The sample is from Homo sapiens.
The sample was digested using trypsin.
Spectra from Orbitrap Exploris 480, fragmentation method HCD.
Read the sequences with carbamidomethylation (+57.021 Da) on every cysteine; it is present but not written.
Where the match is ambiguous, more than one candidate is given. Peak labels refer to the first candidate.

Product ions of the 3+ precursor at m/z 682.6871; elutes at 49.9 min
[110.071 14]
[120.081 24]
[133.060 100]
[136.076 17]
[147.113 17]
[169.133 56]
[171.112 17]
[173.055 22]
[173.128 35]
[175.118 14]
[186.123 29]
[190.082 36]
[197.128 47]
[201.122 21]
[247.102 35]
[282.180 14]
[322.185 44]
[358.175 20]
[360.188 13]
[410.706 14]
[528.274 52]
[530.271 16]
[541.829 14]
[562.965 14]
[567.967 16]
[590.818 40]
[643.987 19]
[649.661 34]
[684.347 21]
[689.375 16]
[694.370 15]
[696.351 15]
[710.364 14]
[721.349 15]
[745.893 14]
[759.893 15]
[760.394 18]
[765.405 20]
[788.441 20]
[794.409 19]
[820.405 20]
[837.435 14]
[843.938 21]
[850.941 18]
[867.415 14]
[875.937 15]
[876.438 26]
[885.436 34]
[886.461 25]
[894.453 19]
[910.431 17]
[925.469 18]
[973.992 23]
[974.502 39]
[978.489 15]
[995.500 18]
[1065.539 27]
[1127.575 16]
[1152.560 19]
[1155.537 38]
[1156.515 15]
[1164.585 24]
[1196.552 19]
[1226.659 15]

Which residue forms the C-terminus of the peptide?
That is asparagine (N).

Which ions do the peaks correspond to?
ion	m/z
y1	133.060
y2	190.082
y3	247.102
y4	360.188
y6	528.274
y9	885.436
y11	1127.575
y12	1226.659
y16 2+	875.937
y17 2+	925.469
y18 2+	973.992
y18 3+	649.661
b2	197.128
b7	820.405
b7 2+	410.706
b13 2+	759.893
b15 2+	843.938
y2-NH3	173.055
y16-NH3 2+	867.415
a2	169.133
internal-PAL	282.180
internal-PPY	358.175
imm. H	110.071
imm. Y	136.076
b13 2+ isotope	760.394
y16 2+ isotope	876.438
y18 2+ isotope	974.502

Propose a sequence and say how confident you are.
* VPVNWSHVNKPPYPALGGN (very strong, 99%)